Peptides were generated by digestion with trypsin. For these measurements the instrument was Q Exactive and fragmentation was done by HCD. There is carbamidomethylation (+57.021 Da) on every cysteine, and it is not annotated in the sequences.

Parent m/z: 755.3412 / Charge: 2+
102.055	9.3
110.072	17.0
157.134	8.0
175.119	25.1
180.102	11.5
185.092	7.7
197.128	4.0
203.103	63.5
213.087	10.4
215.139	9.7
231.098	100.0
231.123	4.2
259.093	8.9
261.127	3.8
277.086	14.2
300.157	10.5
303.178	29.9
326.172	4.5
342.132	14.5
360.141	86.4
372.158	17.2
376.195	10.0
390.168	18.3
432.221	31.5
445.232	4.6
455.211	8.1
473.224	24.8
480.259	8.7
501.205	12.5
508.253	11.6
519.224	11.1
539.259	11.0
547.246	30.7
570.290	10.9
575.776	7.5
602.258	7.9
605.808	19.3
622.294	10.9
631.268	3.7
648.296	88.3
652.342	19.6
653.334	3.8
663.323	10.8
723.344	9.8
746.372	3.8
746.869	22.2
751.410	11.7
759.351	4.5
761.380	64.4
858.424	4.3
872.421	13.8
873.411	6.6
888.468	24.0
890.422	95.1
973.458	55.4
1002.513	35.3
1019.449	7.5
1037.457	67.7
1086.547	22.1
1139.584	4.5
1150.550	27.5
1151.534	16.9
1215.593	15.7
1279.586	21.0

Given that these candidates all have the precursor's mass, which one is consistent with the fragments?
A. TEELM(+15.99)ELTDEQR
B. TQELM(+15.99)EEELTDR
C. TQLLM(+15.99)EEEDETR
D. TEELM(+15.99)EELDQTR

Option A. Count the b and y ions that match: 14 for A, 2 for B, 1 for C and 11 for D.

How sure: 99%
Fragment assignments:
175.119	y1
303.178	y2
432.221	y3
547.246	y4
648.296	y5
761.380	y6
890.422	y7
1037.457	y8
1150.550	y9
575.776	y9++
1279.586	y10
231.098	b2
360.141	b3
473.224	b4
631.268	y5-NH3
973.458	y8-CH4SO
1019.449	y8-H2O
1086.547	y9-CH4SO
1215.593	y10-CH4SO
213.087	b2-H2O
342.132	b3-H2O
455.211	b4-H2O
203.103	a2
445.232	a4
723.344	parent-CH4SO++
197.128	LT-H2O internal
215.139	LT internal
259.093	EE internal
261.127	LM(+15.99) internal
277.086	M(+15.99)E internal
372.158	ELM(+15.99)-H2O internal
390.168	ELM(+15.99) internal
102.055	E immonium